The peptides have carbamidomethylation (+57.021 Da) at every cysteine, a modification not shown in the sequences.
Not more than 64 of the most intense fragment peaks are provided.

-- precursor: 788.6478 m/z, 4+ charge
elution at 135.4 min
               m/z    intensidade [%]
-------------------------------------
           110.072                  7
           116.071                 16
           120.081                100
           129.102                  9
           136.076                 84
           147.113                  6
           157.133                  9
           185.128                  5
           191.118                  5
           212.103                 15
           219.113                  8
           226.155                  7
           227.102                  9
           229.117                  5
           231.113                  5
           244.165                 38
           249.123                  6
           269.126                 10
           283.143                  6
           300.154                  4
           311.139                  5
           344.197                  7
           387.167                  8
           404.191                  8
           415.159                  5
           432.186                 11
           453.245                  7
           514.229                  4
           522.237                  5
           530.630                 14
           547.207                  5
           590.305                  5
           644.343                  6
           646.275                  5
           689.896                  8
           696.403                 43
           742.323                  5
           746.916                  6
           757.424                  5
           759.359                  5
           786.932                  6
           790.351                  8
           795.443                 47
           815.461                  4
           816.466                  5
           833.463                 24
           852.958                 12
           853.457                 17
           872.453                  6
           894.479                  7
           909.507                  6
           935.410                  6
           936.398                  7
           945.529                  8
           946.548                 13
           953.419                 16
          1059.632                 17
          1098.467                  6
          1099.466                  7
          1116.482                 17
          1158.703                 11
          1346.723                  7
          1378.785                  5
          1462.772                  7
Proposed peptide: FTLCPNGYYFAIDPNGYVLLHPNLQPK, confident
Mods: only the fixed ones | Elemental formula: C149H215N35O39S | Calculated mass: 3150.5637 Da | Intensity explained: 85% | Neutral mass: 3150.562 Da | Order not shown by the fragments: F1-T2, L3-C4, P5-G7, F10-A11, G16-Y17, P22-Q25
Peak labels: y1 (147.113), y2 (244.165), y6 (696.403), y7 (833.463), y8 (946.548), y9 (1059.632), y10 (1158.703), y12 (1378.785), y12++ (689.896), y13++ (746.916), y14++ (795.443), y14+++ (530.630), y15++ (852.958), y16++ (909.507), b2 (249.123), b4 (522.237), b7 (790.351), b8 (953.419), b9 (1116.482), y1-H2O (129.102), y2-H2O (226.155), y14-NH3++ (786.932), b2-H2O (231.113), b3-H2O (344.197), b8-H2O (935.410), b8-NH3 (936.398), b9-H2O (1098.467), int(AI-CO) (157.133), int(AI) (185.128), int(FA-CO) (191.118), int(PN) (212.103), int(FA) (219.113), int(ID) (229.117), int(PNG) (269.126), int(YF-CO) (283.143), int(AID) (300.154), int(YF) (311.139), int(PNGY) (432.186), int(PNLQ) (453.245), int(PNGYVL) (644.343), int(PNGYYF) (742.323), imm(H) (110.072), imm(F) (120.081), imm(Y) (136.076), y15++ 13C (853.457), b9-H2O 13C (1099.466)

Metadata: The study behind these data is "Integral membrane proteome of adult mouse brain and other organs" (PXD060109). This sample is of Mus musculus origin. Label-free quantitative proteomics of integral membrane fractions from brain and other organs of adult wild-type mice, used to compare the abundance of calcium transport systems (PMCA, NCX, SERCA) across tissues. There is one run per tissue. Conditions of this sample: genotype: wild type; material: skeletal muscle; extract: integral membrane fraction (carbonate-extracted); time: adult. Proteins were proteolysed with trypsin.